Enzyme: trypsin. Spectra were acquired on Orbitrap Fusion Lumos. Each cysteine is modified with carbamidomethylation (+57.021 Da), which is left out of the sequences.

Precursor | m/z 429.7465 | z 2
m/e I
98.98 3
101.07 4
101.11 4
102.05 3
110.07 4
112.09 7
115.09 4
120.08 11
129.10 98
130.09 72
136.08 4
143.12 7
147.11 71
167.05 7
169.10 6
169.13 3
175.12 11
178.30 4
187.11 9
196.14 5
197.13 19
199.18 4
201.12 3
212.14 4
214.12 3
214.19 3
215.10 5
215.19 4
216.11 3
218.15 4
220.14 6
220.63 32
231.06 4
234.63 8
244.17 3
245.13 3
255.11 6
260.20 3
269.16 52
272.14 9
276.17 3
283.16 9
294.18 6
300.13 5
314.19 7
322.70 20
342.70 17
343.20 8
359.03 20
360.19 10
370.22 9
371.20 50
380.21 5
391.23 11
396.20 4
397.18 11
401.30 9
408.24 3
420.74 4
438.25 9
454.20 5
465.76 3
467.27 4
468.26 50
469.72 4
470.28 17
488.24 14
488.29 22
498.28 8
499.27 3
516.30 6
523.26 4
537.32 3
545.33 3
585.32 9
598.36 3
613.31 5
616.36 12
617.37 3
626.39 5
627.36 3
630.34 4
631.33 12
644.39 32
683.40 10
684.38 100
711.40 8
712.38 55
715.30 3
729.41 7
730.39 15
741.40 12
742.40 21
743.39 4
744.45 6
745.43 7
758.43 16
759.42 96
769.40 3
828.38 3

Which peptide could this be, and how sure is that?
VN(+0.98)RPPFK
Confidence in the match: almost certain

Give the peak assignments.
y1 = 147.11, y2 = 294.18, y3 = 391.23, y4 = 488.29, y5 = 644.39, y5^2+ = 322.70, y6 = 759.42, y6^2+ = 380.21, b2 = 215.10, b3 = 371.20, b4 = 468.26, b4^2+ = 234.63, b5^2+ = 283.16, b6 = 712.38, y1-H2O = 129.10, y1-NH3 = 130.09, y2-H2O = 276.17, y5-NH3 = 627.36, y5-NH3^2+ = 314.19, y6-NH3 = 742.40, a2 = 187.11, a6 = 684.38, precursor-H2O^2+ = 420.74, PF internal = 245.13, N(+0.98)R internal = 272.14, RPPF internal = 498.28, imm. K = 101.11, imm. R-NH3 = 112.09, imm. F = 120.08

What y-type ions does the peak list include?
y1, y2, y3, y4, y5 and y6.